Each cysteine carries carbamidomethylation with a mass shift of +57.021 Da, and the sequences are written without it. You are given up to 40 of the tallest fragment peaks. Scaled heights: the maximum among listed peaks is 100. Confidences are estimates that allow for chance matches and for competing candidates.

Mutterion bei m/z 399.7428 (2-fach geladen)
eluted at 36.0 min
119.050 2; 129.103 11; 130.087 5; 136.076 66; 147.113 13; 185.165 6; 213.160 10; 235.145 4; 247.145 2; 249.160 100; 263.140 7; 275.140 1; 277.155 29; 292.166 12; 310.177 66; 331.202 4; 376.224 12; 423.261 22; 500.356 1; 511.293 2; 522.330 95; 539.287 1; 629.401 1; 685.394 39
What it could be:
1. LYVIYK | firm, 98%
Mods: none
Formula: C41H63N7O9
Mass error: +2.9 ppm
Observed mass: 797.471 Da
Fragment matches: y1-H2O at 129.103; y1-NH3 at 130.087; immonium Y at 136.076; y1 at 147.113; internal VI-CO at 185.165; internal VI at 213.160; internal YV-CO at 235.145; a2 at 249.160; internal YV at 263.140; b2 at 277.155; y2-H2O at 292.166; y2 at 310.177; b3 at 376.224; y3 at 423.261; y4 at 522.330; internal YVIY at 539.287; y5 at 685.394

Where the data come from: The sample under study is from Homo sapiens. Precursors were fragmented using HCD.